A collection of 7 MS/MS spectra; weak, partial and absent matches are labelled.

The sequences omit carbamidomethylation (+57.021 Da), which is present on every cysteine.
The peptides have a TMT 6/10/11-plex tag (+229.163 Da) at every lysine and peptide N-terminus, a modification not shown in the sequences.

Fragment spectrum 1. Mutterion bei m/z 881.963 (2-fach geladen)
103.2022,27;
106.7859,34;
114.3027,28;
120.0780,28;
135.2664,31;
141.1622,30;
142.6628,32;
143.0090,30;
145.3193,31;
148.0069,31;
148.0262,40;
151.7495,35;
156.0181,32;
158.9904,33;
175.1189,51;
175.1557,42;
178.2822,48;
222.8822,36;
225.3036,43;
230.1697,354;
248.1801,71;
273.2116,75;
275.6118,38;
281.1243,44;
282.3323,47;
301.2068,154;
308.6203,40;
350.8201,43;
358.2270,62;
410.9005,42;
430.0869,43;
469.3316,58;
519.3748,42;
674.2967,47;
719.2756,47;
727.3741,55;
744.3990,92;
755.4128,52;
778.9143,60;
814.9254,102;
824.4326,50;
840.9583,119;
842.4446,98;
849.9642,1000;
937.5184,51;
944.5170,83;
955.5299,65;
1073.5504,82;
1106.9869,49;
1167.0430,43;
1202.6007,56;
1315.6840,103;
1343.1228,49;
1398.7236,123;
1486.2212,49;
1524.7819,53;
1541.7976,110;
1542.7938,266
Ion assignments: 175.1189 (y_1), 230.1697 (cleaved tag), 273.2116 (a_1), 301.2068 (b_1), 727.3741 (y_7-NH3), 744.3990 (y_7), 755.4128 (b_5-CH4SO), 842.4446 (b_6-CH4SO), 849.9642 (parent-CH4SO++), 944.5170 (y_9), 955.5299 (b_7-CH4SO), 1073.5504 (y_10), 1202.6007 (y_11), 1315.6840 (y_12), 1398.7236 (y_13-CH4SO)
Peptide: AM[Oxidation]LEESLPSSLGQR
Reliability: highly likely
Elemental formula: C71[13C]4H128N19[15N]O26S
Share of listed intensity explained: 52%
Neutral mass: 1761.911 Da

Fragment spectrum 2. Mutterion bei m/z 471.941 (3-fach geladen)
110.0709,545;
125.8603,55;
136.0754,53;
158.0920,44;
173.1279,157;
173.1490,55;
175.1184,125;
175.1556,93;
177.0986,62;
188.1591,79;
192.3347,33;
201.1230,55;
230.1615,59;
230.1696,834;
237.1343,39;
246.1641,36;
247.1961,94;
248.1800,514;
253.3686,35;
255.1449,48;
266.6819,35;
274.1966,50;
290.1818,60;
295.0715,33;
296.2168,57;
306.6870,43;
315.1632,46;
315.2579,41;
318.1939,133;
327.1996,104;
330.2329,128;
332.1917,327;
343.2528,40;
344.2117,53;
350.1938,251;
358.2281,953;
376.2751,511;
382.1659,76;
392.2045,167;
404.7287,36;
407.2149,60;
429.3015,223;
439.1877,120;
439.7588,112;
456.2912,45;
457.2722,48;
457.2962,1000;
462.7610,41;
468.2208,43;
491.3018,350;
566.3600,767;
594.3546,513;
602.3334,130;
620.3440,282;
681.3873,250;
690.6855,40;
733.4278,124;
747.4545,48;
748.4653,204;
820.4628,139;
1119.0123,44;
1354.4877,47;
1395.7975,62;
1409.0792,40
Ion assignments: 110.0709 (imm(H)), 173.1279 (int. SL-CO), 201.1230 (int. SL), 230.1696 (cleaved tag), 237.1343 (int. VH), 330.2329 (a_1), 332.1917 (b_4-H2O++), 358.2281 (b_1), 376.2751 (y_1), 429.3015 (a_2), 457.2962 (b_2), 491.3018 (y_2), 566.3600 (a_3), 594.3546 (b_3), 602.3334 (y_3-H2O), 620.3440 (y_3), 681.3873 (b_4), 733.4278 (y_4), 820.4628 (y_5)
Peptide: QVHSLEDK
Reliability: almost certain
Elemental formula: C56[13C]8H106N14[15N]2O19
Share of listed intensity explained: 67%
Neutral mass: 1412.801 Da

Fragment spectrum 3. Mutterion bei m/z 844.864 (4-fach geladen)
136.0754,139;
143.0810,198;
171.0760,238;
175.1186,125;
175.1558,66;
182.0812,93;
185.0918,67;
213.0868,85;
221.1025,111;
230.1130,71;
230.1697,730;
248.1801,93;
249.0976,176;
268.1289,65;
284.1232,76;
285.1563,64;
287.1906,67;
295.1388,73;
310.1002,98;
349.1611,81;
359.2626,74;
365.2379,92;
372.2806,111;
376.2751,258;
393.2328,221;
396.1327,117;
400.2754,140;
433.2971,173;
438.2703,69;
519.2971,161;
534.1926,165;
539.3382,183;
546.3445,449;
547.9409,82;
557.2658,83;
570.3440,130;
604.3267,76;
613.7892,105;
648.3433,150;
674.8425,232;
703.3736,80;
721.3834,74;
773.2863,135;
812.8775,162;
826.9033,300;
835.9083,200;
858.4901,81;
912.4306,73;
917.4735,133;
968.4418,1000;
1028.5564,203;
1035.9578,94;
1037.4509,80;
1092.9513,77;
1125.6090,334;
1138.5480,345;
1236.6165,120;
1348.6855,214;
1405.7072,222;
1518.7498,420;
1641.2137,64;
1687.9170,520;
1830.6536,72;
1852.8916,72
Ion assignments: -
Peptide: no confident match
Neutral mass: 3375.427 Da

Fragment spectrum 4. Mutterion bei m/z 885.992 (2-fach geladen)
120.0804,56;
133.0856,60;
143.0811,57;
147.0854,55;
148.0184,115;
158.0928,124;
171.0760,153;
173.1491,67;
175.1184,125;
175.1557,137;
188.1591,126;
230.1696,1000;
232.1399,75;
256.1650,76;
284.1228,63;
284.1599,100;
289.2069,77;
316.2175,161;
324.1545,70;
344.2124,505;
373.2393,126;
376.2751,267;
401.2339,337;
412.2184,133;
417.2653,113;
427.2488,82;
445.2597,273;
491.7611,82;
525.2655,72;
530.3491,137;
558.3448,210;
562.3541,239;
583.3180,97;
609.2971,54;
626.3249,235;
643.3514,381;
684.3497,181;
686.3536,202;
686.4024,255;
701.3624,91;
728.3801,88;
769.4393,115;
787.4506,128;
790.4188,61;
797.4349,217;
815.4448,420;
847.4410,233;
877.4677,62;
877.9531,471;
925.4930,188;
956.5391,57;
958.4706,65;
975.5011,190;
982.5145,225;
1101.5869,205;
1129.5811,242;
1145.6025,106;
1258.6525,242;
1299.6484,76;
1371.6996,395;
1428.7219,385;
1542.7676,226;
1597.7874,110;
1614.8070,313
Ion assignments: 230.1696 (cleaved tag), 289.2069 (a_1), 324.1545 (int. PPE), 376.2751 (y_1), 417.2653 (a_2), 427.2488 (b_2-H2O), 445.2597 (b_2), 530.3491 (a_3), 558.3448 (b_3), 562.3541 (y_2), 686.4024 (b_4), 787.4506 (a_5), 797.4349 (b_5-H2O), 815.4448 (b_5), 956.5391 (y_6)
Peptide: SQLQEAPPEWK
Reliability: more likely than not
Neutral mass: 1769.969 Da

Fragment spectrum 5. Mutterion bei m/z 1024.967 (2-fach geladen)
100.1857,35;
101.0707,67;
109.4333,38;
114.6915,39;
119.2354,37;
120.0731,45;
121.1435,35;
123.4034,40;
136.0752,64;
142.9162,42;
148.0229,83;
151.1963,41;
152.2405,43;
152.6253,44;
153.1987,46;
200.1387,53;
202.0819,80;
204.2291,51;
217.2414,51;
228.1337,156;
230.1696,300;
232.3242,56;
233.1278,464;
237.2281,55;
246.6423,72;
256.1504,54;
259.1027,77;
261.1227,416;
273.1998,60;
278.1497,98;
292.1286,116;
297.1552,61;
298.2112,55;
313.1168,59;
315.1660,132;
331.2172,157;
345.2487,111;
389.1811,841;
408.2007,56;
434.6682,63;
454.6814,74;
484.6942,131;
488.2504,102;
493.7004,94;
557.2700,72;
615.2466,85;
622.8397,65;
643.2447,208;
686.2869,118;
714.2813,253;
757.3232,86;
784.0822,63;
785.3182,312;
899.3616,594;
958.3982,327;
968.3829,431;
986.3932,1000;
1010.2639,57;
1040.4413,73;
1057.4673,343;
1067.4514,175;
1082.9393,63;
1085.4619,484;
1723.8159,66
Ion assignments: -
Peptide: no confident match
Neutral mass: 2047.919 Da

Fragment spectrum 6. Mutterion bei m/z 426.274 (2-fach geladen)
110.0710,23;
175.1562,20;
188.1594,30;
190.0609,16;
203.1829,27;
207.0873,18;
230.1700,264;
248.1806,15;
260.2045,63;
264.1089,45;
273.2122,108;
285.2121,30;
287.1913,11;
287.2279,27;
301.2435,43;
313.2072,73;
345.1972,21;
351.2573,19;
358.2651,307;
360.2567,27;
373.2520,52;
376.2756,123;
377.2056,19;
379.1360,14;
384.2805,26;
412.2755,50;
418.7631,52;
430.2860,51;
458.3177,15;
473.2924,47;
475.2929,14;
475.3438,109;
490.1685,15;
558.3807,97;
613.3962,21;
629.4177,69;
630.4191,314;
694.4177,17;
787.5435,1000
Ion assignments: -
Peptide: no reliable match
Neutral mass: 850.533 Da

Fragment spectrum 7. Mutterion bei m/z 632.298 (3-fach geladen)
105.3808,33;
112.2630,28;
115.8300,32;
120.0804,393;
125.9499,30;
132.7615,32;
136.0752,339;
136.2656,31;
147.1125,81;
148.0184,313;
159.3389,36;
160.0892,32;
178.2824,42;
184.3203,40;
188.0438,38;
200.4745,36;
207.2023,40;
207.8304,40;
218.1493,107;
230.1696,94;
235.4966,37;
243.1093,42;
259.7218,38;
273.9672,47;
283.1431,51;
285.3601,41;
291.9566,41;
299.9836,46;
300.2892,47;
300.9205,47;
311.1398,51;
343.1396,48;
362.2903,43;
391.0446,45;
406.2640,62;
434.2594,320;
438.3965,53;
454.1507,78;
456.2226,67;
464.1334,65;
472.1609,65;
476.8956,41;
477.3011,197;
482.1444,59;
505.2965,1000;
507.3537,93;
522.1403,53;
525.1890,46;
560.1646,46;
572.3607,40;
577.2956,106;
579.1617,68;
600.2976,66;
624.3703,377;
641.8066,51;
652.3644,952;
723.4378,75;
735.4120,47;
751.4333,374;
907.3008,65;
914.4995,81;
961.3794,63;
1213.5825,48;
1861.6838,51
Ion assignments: -
Peptide: unassigned
Neutral mass: 1893.872 Da

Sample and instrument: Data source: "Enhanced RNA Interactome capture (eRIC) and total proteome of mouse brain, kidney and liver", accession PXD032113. Origin (species): Mus musculus. Ex vivo enhanced RNA interactome capture (eRIC) was used to define the RNA-bound proteomes of mouse brain, kidney and liver, comparing UV-crosslinked organ cryosections with non-crosslinked controls and with the total proteome input. Proteins were cut into peptides with trypsin. The spectra were recorded on Orbitrap Fusion Lumos.